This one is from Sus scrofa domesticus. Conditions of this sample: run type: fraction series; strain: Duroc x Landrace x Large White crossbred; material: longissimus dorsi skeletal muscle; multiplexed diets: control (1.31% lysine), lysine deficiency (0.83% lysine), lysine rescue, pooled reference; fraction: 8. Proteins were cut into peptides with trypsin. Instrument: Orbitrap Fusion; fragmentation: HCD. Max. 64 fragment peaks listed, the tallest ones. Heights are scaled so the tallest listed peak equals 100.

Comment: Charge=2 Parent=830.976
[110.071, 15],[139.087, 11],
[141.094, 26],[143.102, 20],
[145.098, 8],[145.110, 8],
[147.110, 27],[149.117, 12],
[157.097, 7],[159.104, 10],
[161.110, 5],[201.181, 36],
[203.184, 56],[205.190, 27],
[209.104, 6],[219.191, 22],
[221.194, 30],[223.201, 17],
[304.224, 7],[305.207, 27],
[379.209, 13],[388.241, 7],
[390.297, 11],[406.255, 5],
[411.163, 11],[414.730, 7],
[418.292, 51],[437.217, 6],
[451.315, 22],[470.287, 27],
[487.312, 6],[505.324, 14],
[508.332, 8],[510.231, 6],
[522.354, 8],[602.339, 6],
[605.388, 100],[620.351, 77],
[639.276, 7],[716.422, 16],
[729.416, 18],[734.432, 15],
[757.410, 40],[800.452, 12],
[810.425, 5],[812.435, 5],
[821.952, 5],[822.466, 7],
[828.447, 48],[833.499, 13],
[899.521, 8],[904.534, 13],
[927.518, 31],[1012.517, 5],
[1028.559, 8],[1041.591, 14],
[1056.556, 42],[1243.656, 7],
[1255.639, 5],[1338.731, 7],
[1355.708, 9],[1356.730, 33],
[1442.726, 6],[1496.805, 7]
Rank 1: [+304.2054]-LSDHAVEPGK[+304.2054]
Est. probability: 0.99
Alternatives: none
Mods: an iTRAQ 8-plex tag on the N-terminus and an iTRAQ 8-plex tag on K10 | Chemical formula: C59[13C]14H121N19[15N]2O22 | Calculated monoisotopic mass: 1659.9405 Da | Share of listed intensity explained: 55% | Cleavages seen: 9 of 9
Ions assigned:
451.32	y1
508.33	y2
605.39	y3
734.43	y4
833.50	y5
904.53	y6
1041.59	y7
1243.66	y9
418.29	b1
505.32	b2
620.35	b3
757.41	b4
828.45	b5
414.73	b5^2
927.52	b6
1056.56	b7
716.42	y4-H2O
487.31	b2-H2O
602.34	b3-H2O
390.30	a1
729.42	a4
800.45	a5
899.52	a6
1028.56	a7
822.47	p-NH3^2
209.10	internal-HA
411.16	internal-SDHA
110.07	Imm-H